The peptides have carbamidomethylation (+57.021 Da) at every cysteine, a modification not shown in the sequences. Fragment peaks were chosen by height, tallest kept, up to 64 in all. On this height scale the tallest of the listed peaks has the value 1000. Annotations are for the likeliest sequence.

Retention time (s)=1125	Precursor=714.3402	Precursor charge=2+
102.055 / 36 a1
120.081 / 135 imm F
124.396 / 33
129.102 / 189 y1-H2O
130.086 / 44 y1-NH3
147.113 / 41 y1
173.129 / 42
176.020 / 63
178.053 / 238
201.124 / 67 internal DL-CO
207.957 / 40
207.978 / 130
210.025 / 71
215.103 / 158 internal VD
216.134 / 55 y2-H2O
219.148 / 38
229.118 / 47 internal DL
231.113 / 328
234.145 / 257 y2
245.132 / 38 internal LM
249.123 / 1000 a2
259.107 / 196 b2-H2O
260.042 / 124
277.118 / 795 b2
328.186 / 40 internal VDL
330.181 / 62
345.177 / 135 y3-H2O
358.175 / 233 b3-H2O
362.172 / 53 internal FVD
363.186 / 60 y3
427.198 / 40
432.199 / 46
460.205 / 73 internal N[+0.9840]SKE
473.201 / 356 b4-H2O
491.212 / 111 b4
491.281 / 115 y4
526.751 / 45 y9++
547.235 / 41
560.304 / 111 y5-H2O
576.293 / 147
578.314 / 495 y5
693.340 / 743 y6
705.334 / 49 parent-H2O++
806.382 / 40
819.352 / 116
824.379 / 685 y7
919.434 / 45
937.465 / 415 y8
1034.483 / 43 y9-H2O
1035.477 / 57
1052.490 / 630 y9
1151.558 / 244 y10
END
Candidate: EFVDLMN[+0.9840]SKESK (firm)
Modified residues: deamidation on N7
Elemental formula: C61H98N14O23S
Mass error: +0.6 ppm
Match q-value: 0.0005
Protein match: Gamma-butyrobetaine dioxygenase (BBOX1, O75936)
Residues whose order the peaks leave open: E1-F2

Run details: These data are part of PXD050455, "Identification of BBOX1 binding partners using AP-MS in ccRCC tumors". Species of origin: Homo sapiens. The sample: material: cell-derived xenograft tumor; extract: HA-agarose immunoprecipitate, tryptic digest. The peptides come from proteins digested with trypsin. Spectra were recorded on Q Exactive HF using HCD fragmentation.